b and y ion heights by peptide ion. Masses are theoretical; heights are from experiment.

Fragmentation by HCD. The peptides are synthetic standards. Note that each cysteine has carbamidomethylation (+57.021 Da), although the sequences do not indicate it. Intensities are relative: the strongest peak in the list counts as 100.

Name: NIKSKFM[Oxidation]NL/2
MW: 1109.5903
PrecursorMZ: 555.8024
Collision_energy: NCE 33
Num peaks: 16
132.102 9 y(1)
228.134 34 b(2)
246.145 12 y(2)
356.229 4 b(3)
393.180 7 y(3)
433.234 7 b(7)++
442.239 33 y(7)++
443.261 4 b(4)
498.781 12 y(8)++
540.249 7 y(4)
571.356 4 b(5)
668.344 9 y(5)
718.425 4 b(6)
755.376 49 y(6)
865.460 11 b(7)
883.471 100 y(7)

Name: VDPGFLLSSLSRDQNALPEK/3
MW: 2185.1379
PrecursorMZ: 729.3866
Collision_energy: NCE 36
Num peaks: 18
147.113 19 y(1)
187.108 12 y(3)++
215.103 10 b(2)
276.155 11 y(2)
373.208 100 y(3)
486.292 7 y(4)
579.299 2 y(10)++
679.357 4 y(12)++
694.364 2 b(13)++
722.873 16 y(13)++
779.415 22 y(14)++
799.431 2 y(7)
835.957 13 y(15)++
909.491 6 y(16)++
938.002 12 y(17)++
986.529 7 y(18)++
1357.707 2 y(12)
1444.739 8 y(13)

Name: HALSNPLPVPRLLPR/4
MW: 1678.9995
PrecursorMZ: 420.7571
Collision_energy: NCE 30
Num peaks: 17
175.119 2 y(1)
209.103 5 b(2)
272.172 1 y(2)
310.661 1 b(6)++
316.543 1 y(8)+++
322.187 3 b(3)
376.250 6 y(6)++
409.219 2 b(4)
425.785 1 y(7)++
474.311 100 y(8)++
498.340 1 y(4)
523.262 41 b(5)
530.853 3 y(9)++
579.380 4 y(10)++
736.459 1 y(13)++
751.494 1 y(6)
753.451 1 b(14)++